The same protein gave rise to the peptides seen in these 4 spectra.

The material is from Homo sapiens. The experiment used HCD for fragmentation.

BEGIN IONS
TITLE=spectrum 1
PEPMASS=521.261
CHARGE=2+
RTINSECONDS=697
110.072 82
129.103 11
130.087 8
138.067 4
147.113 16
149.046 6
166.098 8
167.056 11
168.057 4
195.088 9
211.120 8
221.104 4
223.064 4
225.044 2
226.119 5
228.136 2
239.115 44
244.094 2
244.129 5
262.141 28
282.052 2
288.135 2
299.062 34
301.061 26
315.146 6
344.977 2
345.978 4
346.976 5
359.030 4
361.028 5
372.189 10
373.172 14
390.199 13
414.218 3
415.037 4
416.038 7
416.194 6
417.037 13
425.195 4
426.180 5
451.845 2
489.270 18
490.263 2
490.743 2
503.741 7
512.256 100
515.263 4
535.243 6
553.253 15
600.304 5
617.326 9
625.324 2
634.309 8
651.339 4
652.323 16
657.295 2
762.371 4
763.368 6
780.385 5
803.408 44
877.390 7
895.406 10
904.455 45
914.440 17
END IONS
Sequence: HTWQVQDK
Probability: 99%
Fragment ions: 147.113 -> y1, 262.141 -> y2, 390.199 -> y3, 489.270 -> y4, 617.326 -> y5, 803.408 -> y6, 904.455 -> y7, 239.115 -> b2, 425.195 -> b3, 553.253 -> b4, 652.323 -> b5, 780.385 -> b6, 895.406 -> b7, 129.103 -> y1-H2O, 130.087 -> y1-NH3, 244.129 -> y2-H2O, 372.189 -> y3-H2O, 373.172 -> y3-NH3, 600.304 -> y5-NH3, 221.104 -> b2-H2O, 535.243 -> b4-H2O, 634.309 -> b5-H2O, 762.371 -> b6-H2O, 877.390 -> b7-H2O, 211.120 -> a2, 512.256 -> parent-H2O(2+), 228.136 -> internal QV, 244.094 -> internal QD, 288.135 -> internal TW, 315.146 -> internal WQ, 414.218 -> internal WQV, 416.194 -> internal TWQ, 515.263 -> internal TWQV, 110.072 -> H immonium

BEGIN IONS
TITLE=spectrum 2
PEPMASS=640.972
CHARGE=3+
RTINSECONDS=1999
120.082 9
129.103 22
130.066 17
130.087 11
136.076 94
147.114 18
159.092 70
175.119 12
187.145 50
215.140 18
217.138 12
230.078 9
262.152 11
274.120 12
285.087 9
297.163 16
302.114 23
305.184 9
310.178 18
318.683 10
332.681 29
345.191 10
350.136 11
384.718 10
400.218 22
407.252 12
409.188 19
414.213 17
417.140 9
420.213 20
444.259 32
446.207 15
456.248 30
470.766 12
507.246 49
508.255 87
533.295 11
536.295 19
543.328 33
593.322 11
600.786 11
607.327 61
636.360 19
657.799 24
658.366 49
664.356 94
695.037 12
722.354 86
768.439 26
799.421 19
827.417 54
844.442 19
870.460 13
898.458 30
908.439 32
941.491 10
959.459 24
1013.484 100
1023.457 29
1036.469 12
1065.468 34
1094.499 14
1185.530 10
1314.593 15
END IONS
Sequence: RHLEGAYADWDVVM[Oxidation]SR
Probability: 99%
Fragment ions: 175.119 -> y1, 262.152 -> y2, 409.188 -> y3, 508.255 -> y4, 607.327 -> y5, 722.354 -> y6, 908.439 -> y7, 1023.457 -> y8, 1094.499 -> y9, 407.252 -> b3, 536.295 -> b4, 593.322 -> b5, 297.163 -> b5(2+), 664.356 -> b6, 332.681 -> b6(2+), 827.417 -> b7, 414.213 -> b7(2+), 898.458 -> b8, 1013.484 -> b9, 507.246 -> b9(2+), 1314.593 -> b11, 657.799 -> b11(2+), 345.191 -> y3-CH4SO, 444.259 -> y4-CH4SO, 543.328 -> y5-CH4SO, 446.207 -> y7-NH3(2+), 959.459 -> y8-CH4SO, 636.360 -> a6, 799.421 -> a7, 870.460 -> a8, 274.120 -> internal DW-CO, 302.114 -> internal DW, 350.136 -> internal YAD, 417.140 -> internal DWD, 136.076 -> Y immonium, 159.092 -> W immonium

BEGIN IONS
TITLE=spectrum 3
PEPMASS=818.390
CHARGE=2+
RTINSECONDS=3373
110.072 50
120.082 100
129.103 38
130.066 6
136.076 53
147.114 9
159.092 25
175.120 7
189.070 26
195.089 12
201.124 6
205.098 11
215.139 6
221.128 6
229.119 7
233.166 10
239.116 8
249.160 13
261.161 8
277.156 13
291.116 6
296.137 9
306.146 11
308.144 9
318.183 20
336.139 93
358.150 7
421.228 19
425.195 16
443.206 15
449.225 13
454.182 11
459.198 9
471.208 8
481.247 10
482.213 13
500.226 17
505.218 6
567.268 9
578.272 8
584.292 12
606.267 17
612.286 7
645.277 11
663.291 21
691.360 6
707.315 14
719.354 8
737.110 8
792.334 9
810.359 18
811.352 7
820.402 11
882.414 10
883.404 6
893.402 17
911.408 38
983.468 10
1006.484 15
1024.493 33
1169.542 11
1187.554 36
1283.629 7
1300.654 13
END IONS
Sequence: MGFLYLTFYGHTW
Probability: 99%
Fragment ions: 205.098 -> y1, 306.146 -> y2, 443.206 -> y3, 500.226 -> y4, 663.291 -> y5, 810.359 -> y6, 911.408 -> y7, 1024.493 -> y8, 1187.554 -> y9, 189.070 -> b2, 336.139 -> b3, 449.225 -> b4, 612.286 -> b5, 425.195 -> y3-H2O, 482.213 -> y4-H2O, 645.277 -> y5-H2O, 893.402 -> y7-H2O, 1006.484 -> y8-H2O, 1169.542 -> y9-H2O, 308.144 -> a3, 421.228 -> a4, 584.292 -> a5, 195.089 -> internal GH, 215.139 -> internal LT, 233.166 -> internal FL-CO, 239.116 -> internal HT, 249.160 -> internal LY-CO, 261.161 -> internal FL, 277.156 -> internal LY, 296.137 -> internal GHT, 318.183 -> internal GFL, 358.150 -> internal YGH, 459.198 -> internal YGHT, 481.247 -> internal GFLY, 505.218 -> internal FYGH, 110.072 -> H immonium, 120.082 -> F immonium, 136.076 -> Y immonium, 159.092 -> W immonium

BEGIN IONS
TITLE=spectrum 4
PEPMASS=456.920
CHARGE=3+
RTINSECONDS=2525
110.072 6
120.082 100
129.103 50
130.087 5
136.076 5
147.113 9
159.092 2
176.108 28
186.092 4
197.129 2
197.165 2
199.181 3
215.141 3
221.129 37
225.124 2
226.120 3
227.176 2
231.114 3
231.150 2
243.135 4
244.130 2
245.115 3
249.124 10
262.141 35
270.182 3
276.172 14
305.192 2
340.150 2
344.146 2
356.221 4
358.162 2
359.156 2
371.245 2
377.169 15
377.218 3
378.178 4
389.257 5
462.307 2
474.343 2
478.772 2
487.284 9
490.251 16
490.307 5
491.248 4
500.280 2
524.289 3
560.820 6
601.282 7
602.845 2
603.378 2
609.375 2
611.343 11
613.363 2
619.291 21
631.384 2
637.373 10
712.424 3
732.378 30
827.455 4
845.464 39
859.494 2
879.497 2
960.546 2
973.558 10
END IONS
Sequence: [Carbamyl]-SKHKIIELDDK
Probability: 90%
Fragment ions: 147.113 -> y1, 262.141 -> y2, 377.169 -> y3, 490.251 -> y4, 619.291 -> y5, 732.378 -> y6, 845.464 -> y7, 973.558 -> y8, 487.284 -> y8(2+), 524.289 -> b4, 637.373 -> b5, 879.497 -> b7, 129.103 -> y1-H2O, 130.087 -> y1-NH3, 244.130 -> y2-H2O, 245.115 -> y2-NH3, 359.156 -> y3-H2O, 601.282 -> y5-H2O, 827.455 -> y7-H2O, 478.772 -> y8-NH3(2+), 611.343 -> y10-NH3(2+), 231.150 -> a2, 199.181 -> internal II-CO, 215.141 -> internal IE-CO, 225.124 -> internal IE-H2O, 227.176 -> internal II, 243.135 -> internal IE, 340.150 -> internal ELD-H2O, 344.146 -> internal LDD, 356.221 -> internal IIE, 358.162 -> internal ELD, 110.072 -> H immonium

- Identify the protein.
  Gamma-butyrobetaine dioxygenase (BBOX1, O75936).

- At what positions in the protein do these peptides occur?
  MGFLYLTFYGHTW (169-181), HTWQVQDK (179-186), SKHKIIELDDK (273-283), RHLEGAYADWDVVMSR (360-375).

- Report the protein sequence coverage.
  45 of the 387 residues, or 12%.